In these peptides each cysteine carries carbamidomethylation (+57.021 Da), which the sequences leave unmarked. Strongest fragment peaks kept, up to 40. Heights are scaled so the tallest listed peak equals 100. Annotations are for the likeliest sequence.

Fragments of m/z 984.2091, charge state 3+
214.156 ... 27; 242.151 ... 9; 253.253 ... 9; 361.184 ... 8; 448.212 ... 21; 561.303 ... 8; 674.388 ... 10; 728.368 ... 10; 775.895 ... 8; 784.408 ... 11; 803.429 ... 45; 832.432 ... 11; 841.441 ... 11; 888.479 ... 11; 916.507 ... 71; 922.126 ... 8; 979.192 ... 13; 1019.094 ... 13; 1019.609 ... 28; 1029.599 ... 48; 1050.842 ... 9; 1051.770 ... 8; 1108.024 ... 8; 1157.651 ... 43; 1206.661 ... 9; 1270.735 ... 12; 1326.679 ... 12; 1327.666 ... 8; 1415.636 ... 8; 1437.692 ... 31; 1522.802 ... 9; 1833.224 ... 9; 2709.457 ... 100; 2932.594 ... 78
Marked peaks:
mz,ion
361.184,y3
448.212,y4
561.303,y5
674.388,y6
803.429,y7
916.507,y8
1029.599,y9
1157.651,y10
1270.735,y11
1019.094,y18++
2709.457,y24
242.151,b2
784.408,b14++
1437.692,b13-NH3
775.895,b14-NH3++
832.432,b15-NH3++
888.479,b16-H2O++
214.156,a2
Candidate peptides:
* QIGEIEEDLRDGVLLLQLLEIISGER | 0.90
PTMs: none
Calculated mass: 2949.6023 Da
Explained intensity: 67%
Backbone bonds with an ion: 12 of 25
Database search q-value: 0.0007
Observed mass: 2949.605 Da
Residues the ladder does not order: Q1-I2, G3-D8, L9-L14, G24-R26

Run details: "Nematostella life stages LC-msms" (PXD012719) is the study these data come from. The biological material was derived from Nematostella vectensis. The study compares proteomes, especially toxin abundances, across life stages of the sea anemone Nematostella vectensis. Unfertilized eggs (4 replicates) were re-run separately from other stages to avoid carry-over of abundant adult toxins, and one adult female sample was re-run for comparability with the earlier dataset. Proteins were digested with trypsin. The mass spectrometer used for acquisition was Q Exactive. Processing: isotope clusters collapsed and converted to charge 1; other peaks left as measured.